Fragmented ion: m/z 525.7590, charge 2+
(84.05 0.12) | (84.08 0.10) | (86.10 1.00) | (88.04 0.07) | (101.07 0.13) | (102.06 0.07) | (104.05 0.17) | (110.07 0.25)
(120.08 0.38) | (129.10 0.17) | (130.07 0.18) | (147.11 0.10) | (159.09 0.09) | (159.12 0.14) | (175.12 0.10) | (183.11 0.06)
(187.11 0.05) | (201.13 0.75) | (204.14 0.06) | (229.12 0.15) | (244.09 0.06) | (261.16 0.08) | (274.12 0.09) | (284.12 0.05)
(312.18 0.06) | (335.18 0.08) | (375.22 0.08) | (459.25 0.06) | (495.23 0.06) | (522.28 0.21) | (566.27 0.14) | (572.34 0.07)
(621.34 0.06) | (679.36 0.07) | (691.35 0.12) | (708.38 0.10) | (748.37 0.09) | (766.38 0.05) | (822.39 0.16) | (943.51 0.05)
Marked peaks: 84.05 = immonium E-H2O, 84.08 = immonium K-NH3, 86.10 = immonium L/I, 88.04 = a1, 102.06 = immonium E, 104.05 = immonium M, 129.10 = y1-H2O, 147.11 = y1, 187.11 = y2-NH3, 201.13 = a2, 204.14 = y2, 229.12 = b2, 244.09 = internal-NE, 335.18 = y3, 691.35 = y6, 822.39 = y7
Proposed sequence: DIMNELMGK (99%)
PTMs: none; Mass error: +14.2 ppm; Matched intensity: 55%; Cleavages seen: 5 of 8; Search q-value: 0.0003; Source protein: Small ribosomal subunit protein mS39 (PTCD3, Q96EY7); Peptide ends: one end was not made by the enzyme; Residues whose order the peaks leave open: D1-I2, N4-L6

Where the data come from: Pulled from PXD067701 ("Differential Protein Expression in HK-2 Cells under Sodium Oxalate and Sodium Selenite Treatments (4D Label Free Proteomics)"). Source organism: Homo sapiens. The sample: strain: HK-2; material: cells. The proteins were cleaved with trypsin. Spectra were acquired by HCD fragmentation; the instrument was Q Exactive.